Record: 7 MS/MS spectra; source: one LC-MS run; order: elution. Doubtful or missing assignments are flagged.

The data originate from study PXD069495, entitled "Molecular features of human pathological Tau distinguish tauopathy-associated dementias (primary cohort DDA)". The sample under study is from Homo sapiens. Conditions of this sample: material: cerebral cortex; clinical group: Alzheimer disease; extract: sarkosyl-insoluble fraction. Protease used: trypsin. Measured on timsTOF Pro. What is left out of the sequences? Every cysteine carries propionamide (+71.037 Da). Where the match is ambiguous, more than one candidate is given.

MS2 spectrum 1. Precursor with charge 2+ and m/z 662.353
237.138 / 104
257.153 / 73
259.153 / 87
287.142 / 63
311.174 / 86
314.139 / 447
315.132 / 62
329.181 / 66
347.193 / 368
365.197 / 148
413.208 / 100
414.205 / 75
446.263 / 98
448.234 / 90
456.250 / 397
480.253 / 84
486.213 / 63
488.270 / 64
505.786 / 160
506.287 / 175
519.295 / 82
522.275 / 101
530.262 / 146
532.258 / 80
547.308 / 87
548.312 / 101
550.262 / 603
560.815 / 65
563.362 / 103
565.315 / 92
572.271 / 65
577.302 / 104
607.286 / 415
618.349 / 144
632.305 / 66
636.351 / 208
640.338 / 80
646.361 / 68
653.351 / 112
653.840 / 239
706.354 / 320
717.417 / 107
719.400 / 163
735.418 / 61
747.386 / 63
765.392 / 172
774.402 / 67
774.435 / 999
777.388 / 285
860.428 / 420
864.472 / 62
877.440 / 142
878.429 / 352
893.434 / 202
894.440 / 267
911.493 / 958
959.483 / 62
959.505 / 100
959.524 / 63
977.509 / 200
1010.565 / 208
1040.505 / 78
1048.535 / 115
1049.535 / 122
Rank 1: (fo)-EGVVHGVATVAEK, 85%
Ions assigned:
237.138 / 104 ?
257.153 / 73 ?
259.153 / 87 ?
287.142 / 63 ?
311.174 / 86 ?
314.139 / 447 b3
315.132 / 62 ?
329.181 / 66 y3-H2O
347.193 / 368 y3
365.197 / 148 ?
413.208 / 100 b4
414.205 / 75 ?
446.263 / 98 y4
448.234 / 90 ?
456.250 / 397 y9 2+
480.253 / 84 b10-H2O 2+
486.213 / 63 ?
488.270 / 64 ?
505.786 / 160 y10 2+
506.287 / 175 y10 2+ iso1
519.295 / 82 ?
522.275 / 101 ?
530.262 / 146 ?
532.258 / 80 b5-H2O
547.308 / 87 y5
548.312 / 101 ?
550.262 / 603 b5
560.815 / 65 ?
563.362 / 103 ?
565.315 / 92 ?
572.271 / 65 ?
577.302 / 104 ?
607.286 / 415 b6
618.349 / 144 y6
632.305 / 66 ?
636.351 / 208 ?
640.338 / 80 ?
646.361 / 68 ?
653.351 / 112 precursor-H2O 2+
653.840 / 239 precursor-NH3 2+
706.354 / 320 b7
717.417 / 107 y7
719.400 / 163 ?
735.418 / 61 ?
747.386 / 63 ?
765.392 / 172 ?
774.402 / 67 ?
774.435 / 999 y8
777.388 / 285 b8
860.428 / 420 b9-H2O
864.472 / 62 ?
877.440 / 142 ?
878.429 / 352 b9
893.434 / 202 ?
894.440 / 267 ?
911.493 / 958 y9
959.483 / 62 ?
959.505 / 100 b10-H2O
959.524 / 63 ?
977.509 / 200 b10
1010.565 / 208 y10
1040.505 / 78 ?
1048.535 / 115 b11
1049.535 / 122 b11 iso1

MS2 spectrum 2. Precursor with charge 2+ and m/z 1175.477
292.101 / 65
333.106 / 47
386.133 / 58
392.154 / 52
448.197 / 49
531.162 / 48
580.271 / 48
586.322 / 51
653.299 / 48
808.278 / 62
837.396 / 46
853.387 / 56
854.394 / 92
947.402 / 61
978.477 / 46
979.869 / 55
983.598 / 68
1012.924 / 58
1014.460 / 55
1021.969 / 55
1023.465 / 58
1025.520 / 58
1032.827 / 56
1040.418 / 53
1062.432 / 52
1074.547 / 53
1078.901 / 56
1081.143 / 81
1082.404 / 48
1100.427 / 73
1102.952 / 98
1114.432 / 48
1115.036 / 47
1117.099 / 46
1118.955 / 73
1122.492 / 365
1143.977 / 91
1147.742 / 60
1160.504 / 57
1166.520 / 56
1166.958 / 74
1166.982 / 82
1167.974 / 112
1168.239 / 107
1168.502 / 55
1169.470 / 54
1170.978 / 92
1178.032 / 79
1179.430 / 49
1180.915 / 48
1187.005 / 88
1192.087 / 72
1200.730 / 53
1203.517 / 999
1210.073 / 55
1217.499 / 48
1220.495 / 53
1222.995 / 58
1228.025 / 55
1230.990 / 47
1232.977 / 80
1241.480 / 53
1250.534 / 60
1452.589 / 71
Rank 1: TQYEAM(ox)ASSN(deam)MHEAEEWYR, 40%
Ions assigned:
292.101 / 65 ?
333.106 / 47 ?
386.133 / 58 ?
392.154 / 52 ?
448.197 / 49 ?
531.162 / 48 ?
580.271 / 48 ?
586.322 / 51 ?
653.299 / 48 y4
808.278 / 62 ?
837.396 / 46 ?
853.387 / 56 y6
854.394 / 92 ?
947.402 / 61 ?
978.477 / 46 ?
979.869 / 55 ?
983.598 / 68 ?
1012.924 / 58 ?
1014.460 / 55 ?
1021.969 / 55 ?
1023.465 / 58 ?
1025.520 / 58 ?
1032.827 / 56 ?
1040.418 / 53 ?
1062.432 / 52 ?
1074.547 / 53 ?
1078.901 / 56 ?
1081.143 / 81 ?
1082.404 / 48 b10-H2O
1100.427 / 73 b10
1102.952 / 98 ?
1114.432 / 48 ?
1115.036 / 47 ?
1117.099 / 46 ?
1118.955 / 73 ?
1122.492 / 365 ?
1143.977 / 91 ?
1147.742 / 60 ?
1160.504 / 57 ?
1166.520 / 56 ?
1166.958 / 74 precursor-NH3 2+
1166.982 / 82 ?
1167.974 / 112 ?
1168.239 / 107 ?
1168.502 / 55 ?
1169.470 / 54 ?
1170.978 / 92 ?
1178.032 / 79 ?
1179.430 / 49 ?
1180.915 / 48 ?
1187.005 / 88 ?
1192.087 / 72 ?
1200.730 / 53 ?
1203.517 / 999 ?
1210.073 / 55 ?
1217.499 / 48 ?
1220.495 / 53 ?
1222.995 / 58 ?
1228.025 / 55 ?
1230.990 / 47 ?
1232.977 / 80 ?
1241.480 / 53 ?
1250.534 / 60 y9
1452.589 / 71 y11

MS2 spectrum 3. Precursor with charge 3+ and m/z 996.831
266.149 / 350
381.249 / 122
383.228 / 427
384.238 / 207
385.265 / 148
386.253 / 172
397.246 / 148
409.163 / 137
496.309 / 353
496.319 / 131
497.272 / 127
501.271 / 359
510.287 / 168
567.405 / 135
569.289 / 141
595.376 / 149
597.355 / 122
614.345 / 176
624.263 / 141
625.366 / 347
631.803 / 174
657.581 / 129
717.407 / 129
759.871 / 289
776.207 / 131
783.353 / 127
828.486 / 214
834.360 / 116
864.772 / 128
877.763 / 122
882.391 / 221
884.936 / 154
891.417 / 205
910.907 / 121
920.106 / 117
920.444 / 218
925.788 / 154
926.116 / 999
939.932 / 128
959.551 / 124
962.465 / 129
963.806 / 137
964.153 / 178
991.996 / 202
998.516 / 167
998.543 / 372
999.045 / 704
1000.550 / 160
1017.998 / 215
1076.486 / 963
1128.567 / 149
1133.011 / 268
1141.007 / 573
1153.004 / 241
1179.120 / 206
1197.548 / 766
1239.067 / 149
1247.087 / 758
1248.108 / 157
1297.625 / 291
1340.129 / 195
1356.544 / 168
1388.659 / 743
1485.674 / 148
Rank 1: VIPSVVIEPASN(deam)HEEEGENEITIGAEPK, 70%; else VIPSVVIEPASNHEEEGEN(deam)EITIGAEPK, 15%
The fragments leave the site open.
Ions assigned under the best match:
266.149 / 350 ?
381.249 / 122 ?
383.228 / 427 internal-PSVV
384.238 / 207 ?
385.265 / 148 ?
386.253 / 172 ?
397.246 / 148 b4
409.163 / 137 ?
496.309 / 353 b5
496.319 / 131 ?
497.272 / 127 ?
501.271 / 359 y5
510.287 / 168 ?
567.405 / 135 ?
569.289 / 141 ?
595.376 / 149 b6
597.355 / 122 ?
614.345 / 176 y6
624.263 / 141 ?
625.366 / 347 ?
631.803 / 174 ?
657.581 / 129 ?
717.407 / 129 ?
759.871 / 289 ?
776.207 / 131 ?
783.353 / 127 ?
828.486 / 214 y8
834.360 / 116 ?
864.772 / 128 ?
877.763 / 122 ?
882.391 / 221 y16-H2O 2+
884.936 / 154 ?
891.417 / 205 y16 2+
910.907 / 121 ?
920.106 / 117 ?
920.444 / 218 ?
925.788 / 154 ?
926.116 / 999 ?
939.932 / 128 y17-H2O 2+
959.551 / 124 ?
962.465 / 129 ?
963.806 / 137 y27 3+
964.153 / 178 ?
991.996 / 202 ?
998.516 / 167 ?
998.543 / 372 ?
999.045 / 704 ?
1000.550 / 160 ?
1017.998 / 215 ?
1076.486 / 963 y20 2+
1128.567 / 149 ?
1133.011 / 268 ?
1141.007 / 573 y21 2+
1153.004 / 241 ?
1179.120 / 206 ?
1197.548 / 766 y22 2+
1239.067 / 149 ?
1247.087 / 758 y23 2+
1248.108 / 157 ?
1297.625 / 291 ?
1340.129 / 195 y25 2+
1356.544 / 168 ?
1388.659 / 743 y26 2+
1485.674 / 148 ?

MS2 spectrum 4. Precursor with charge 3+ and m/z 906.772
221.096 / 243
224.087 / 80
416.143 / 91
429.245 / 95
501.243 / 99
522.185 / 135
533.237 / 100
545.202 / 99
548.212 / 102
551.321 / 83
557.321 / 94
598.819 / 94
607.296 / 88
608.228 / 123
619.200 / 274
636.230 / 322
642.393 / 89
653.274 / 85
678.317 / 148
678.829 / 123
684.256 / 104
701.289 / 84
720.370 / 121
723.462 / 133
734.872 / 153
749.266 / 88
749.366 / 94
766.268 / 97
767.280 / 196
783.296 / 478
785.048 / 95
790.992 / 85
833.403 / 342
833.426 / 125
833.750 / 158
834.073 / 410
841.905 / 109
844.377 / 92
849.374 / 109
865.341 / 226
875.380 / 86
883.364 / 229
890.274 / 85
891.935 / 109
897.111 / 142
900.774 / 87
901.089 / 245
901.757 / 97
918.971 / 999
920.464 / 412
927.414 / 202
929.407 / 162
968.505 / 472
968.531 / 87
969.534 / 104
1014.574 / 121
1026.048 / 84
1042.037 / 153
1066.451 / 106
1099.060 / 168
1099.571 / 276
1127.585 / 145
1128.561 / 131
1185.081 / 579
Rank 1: GYEN(deam)GNFVGPTIISNVKPNMTCYK, 90%
Ions assigned:
221.096 / 243 b2
224.087 / 80 ?
416.143 / 91 internal-EN(deam)GN
429.245 / 95 internal-SNVK
501.243 / 99 ?
522.185 / 135 b5
533.237 / 100 ?
545.202 / 99 ?
548.212 / 102 ?
551.321 / 83 ?
557.321 / 94 ?
598.819 / 94 ?
607.296 / 88 ?
608.228 / 123 a6
619.200 / 274 b6-NH3
636.230 / 322 b6
642.393 / 89 ?
653.274 / 85 ?
678.317 / 148 y11 2+
678.829 / 123 ?
684.256 / 104 ?
701.289 / 84 ?
720.370 / 121 ?
723.462 / 133 ?
734.872 / 153 y12 2+
749.266 / 88 ?
749.366 / 94 ?
766.268 / 97 b7-NH3
767.280 / 196 ?
783.296 / 478 b7
785.048 / 95 ?
790.992 / 85 ?
833.403 / 342 y22 3+
833.426 / 125 y14-NH3 2+
833.750 / 158 ?
834.073 / 410 ?
841.905 / 109 ?
844.377 / 92 ?
849.374 / 109 ?
865.341 / 226 b8-NH3
875.380 / 86 ?
883.364 / 229 ?
890.274 / 85 ?
891.935 / 109 ?
897.111 / 142 ?
900.774 / 87 precursor-H2O 3+
901.089 / 245 precursor-NH3 3+
901.757 / 97 ?
918.971 / 999 y16 2+
920.464 / 412 ?
927.414 / 202 y7
929.407 / 162 ?
968.505 / 472 y17 2+
968.531 / 87 ?
969.534 / 104 ?
1014.574 / 121 ?
1026.048 / 84 ?
1042.037 / 153 y18 2+
1066.451 / 106 ?
1099.060 / 168 y19 2+
1099.571 / 276 y19 2+ iso1
1127.585 / 145 y20 2+
1128.561 / 131 ?
1185.081 / 579 y21 2+

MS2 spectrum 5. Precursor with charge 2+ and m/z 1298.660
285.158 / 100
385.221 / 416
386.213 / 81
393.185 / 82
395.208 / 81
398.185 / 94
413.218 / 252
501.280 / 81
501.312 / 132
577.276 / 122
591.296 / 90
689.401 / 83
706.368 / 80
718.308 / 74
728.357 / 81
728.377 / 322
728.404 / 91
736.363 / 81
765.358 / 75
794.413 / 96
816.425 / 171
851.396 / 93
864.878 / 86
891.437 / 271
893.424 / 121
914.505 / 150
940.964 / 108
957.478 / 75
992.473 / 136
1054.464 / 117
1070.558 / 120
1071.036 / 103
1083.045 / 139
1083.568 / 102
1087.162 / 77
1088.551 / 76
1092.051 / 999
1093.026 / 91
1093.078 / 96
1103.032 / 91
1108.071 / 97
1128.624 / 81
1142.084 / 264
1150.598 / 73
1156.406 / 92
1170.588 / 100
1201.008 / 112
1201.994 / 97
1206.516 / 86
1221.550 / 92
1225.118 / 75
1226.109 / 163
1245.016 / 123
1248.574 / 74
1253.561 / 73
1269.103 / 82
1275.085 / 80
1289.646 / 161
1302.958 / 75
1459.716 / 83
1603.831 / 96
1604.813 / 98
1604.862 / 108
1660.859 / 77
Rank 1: AGGAGVPAFYTPTGYGTLVQEGGSPIK at M+1, 75%
Ions assigned:
285.158 / 100 internal-GAGV
385.221 / 416 a6
386.213 / 81 ?
393.185 / 82 ?
395.208 / 81 b6-H2O
398.185 / 94 ?
413.218 / 252 b6
501.280 / 81 ?
501.312 / 132 y5
577.276 / 122 ?
591.296 / 90 ?
689.401 / 83 ?
706.368 / 80 ?
718.308 / 74 ?
728.357 / 81 ?
728.377 / 322 b9
728.404 / 91 ?
736.363 / 81 ?
765.358 / 75 ?
794.413 / 96 ?
816.425 / 171 ?
851.396 / 93 ?
864.878 / 86 ?
891.437 / 271 b10
893.424 / 121 ?
914.505 / 150 y9
940.964 / 108 ?
957.478 / 75 ?
992.473 / 136 b11
1054.464 / 117 ?
1070.558 / 120 ?
1071.036 / 103 ?
1083.045 / 139 y21-H2O 2+
1083.568 / 102 ?
1087.162 / 77 ?
1088.551 / 76 ?
1092.051 / 999 y21 2+
1093.026 / 91 ?
1093.078 / 96 ?
1103.032 / 91 ?
1108.071 / 97 ?
1128.624 / 81 y11
1142.084 / 264 ?
1150.598 / 73 ?
1156.406 / 92 ?
1170.588 / 100 ?
1201.008 / 112 ?
1201.994 / 97 ?
1206.516 / 86 ?
1221.550 / 92 ?
1225.118 / 75 y25-H2O 2+
1226.109 / 163 ?
1245.016 / 123 ?
1248.574 / 74 ?
1253.561 / 73 ?
1269.103 / 82 ?
1275.085 / 80 ?
1289.646 / 161 precursor-NH3 2+
1302.958 / 75 ?
1459.716 / 83 ?
1603.831 / 96 y16
1604.813 / 98 ?
1604.862 / 108 ?
1660.859 / 77 ?

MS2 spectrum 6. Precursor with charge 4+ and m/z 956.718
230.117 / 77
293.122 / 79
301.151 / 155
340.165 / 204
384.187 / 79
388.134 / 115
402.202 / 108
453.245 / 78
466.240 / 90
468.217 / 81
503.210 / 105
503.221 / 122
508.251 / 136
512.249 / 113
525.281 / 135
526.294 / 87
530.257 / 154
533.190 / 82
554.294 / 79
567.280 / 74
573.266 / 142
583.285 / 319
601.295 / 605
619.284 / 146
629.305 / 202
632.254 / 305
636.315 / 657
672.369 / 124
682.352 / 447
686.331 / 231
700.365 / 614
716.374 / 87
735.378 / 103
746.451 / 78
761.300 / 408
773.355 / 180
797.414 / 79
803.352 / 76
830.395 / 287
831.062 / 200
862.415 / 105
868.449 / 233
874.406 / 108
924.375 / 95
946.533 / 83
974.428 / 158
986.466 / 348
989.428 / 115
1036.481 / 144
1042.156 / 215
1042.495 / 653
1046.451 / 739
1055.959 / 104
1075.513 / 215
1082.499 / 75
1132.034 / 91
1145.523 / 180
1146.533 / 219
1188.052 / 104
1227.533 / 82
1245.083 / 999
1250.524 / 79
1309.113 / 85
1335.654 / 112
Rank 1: SAAATQAVPAPNQQPEVFCNQIFINNEWHDAVSR, 90%
Ions assigned:
230.117 / 77 b3
293.122 / 79 ?
301.151 / 155 b4
340.165 / 204 ?
384.187 / 79 b5-H2O
388.134 / 115 ?
402.202 / 108 b5
453.245 / 78 ?
466.240 / 90 ?
468.217 / 81 internal-PNQQ
503.210 / 105 ?
503.221 / 122 ?
508.251 / 136 internal-PAPNQ
512.249 / 113 b6-H2O
525.281 / 135 ?
526.294 / 87 ?
530.257 / 154 b6
533.190 / 82 ?
554.294 / 79 ?
567.280 / 74 ?
573.266 / 142 ?
583.285 / 319 b7-H2O
601.295 / 605 b7
619.284 / 146 ?
629.305 / 202 ?
632.254 / 305 ?
636.315 / 657 ?
672.369 / 124 a8
682.352 / 447 b8-H2O
686.331 / 231 ?
700.365 / 614 b8
716.374 / 87 ?
735.378 / 103 ?
746.451 / 78 ?
761.300 / 408 ?
773.355 / 180 ?
797.414 / 79 b9
803.352 / 76 ?
830.395 / 287 y20 3+
831.062 / 200 ?
862.415 / 105 ?
868.449 / 233 b10
874.406 / 108 ?
924.375 / 95 ?
946.533 / 83 ?
974.428 / 158 ?
986.466 / 348 ?
989.428 / 115 ?
1036.481 / 144 ?
1042.156 / 215 y26 3+
1042.495 / 653 y26 3+ iso1
1046.451 / 739 ?
1055.959 / 104 ?
1075.513 / 215 ?
1082.499 / 75 y17 2+
1132.034 / 91 y18 2+
1145.523 / 180 ?
1146.533 / 219 ?
1188.052 / 104 y19-NH3 2+
1227.533 / 82 y10
1245.083 / 999 y20 2+
1250.524 / 79 ?
1309.113 / 85 y21 2+
1335.654 / 112 b14

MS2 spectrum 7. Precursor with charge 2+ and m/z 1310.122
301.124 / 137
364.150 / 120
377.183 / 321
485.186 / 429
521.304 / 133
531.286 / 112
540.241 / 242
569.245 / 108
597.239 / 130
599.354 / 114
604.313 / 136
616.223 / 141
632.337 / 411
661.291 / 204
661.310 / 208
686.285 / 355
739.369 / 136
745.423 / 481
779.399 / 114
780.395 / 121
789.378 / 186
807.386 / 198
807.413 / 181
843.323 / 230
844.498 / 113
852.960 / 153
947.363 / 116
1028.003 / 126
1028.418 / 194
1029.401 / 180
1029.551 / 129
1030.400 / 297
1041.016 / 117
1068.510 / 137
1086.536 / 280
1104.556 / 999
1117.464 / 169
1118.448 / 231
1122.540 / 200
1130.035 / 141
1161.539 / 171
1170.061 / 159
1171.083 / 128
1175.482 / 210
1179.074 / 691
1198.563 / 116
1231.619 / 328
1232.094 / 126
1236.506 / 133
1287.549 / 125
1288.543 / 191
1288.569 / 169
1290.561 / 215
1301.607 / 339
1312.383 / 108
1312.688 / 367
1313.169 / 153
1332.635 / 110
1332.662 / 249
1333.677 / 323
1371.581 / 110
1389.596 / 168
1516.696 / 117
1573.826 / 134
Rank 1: EKYSIGEPTVPSTLAEEFTYNPF, 85%
Ions assigned:
301.124 / 137 ?
364.150 / 120 ?
377.183 / 321 y3
485.186 / 429 ?
521.304 / 133 ?
531.286 / 112 ?
540.241 / 242 y4
569.245 / 108 ?
597.239 / 130 ?
599.354 / 114 ?
604.313 / 136 ?
616.223 / 141 ?
632.337 / 411 ?
661.291 / 204 ?
661.310 / 208 b6-NH3
686.285 / 355 ?
739.369 / 136 ?
745.423 / 481 ?
779.399 / 114 ?
780.395 / 121 ?
789.378 / 186 b7-H2O
807.386 / 198 b7
807.413 / 181 ?
843.323 / 230 ?
844.498 / 113 ?
852.960 / 153 ?
947.363 / 116 ?
1028.003 / 126 ?
1028.418 / 194 y8-H2O
1029.401 / 180 y8-NH3
1029.551 / 129 ?
1030.400 / 297 ?
1041.016 / 117 ?
1068.510 / 137 ?
1086.536 / 280 b10-H2O
1104.556 / 999 b10
1117.464 / 169 y9
1118.448 / 231 ?
1122.540 / 200 ?
1130.035 / 141 ?
1161.539 / 171 ?
1170.061 / 159 b21-H2O 2+
1171.083 / 128 ?
1175.482 / 210 ?
1179.074 / 691 b21 2+
1198.563 / 116 ?
1231.619 / 328 ?
1232.094 / 126 ?
1236.506 / 133 ?
1287.549 / 125 ?
1288.543 / 191 ?
1288.569 / 169 ?
1290.561 / 215 ?
1301.607 / 339 precursor-NH3 2+
1312.383 / 108 ?
1312.688 / 367 ?
1313.169 / 153 ?
1332.635 / 110 ?
1332.662 / 249 ?
1333.677 / 323 ?
1371.581 / 110 ?
1389.596 / 168 ?
1516.696 / 117 ?
1573.826 / 134 b15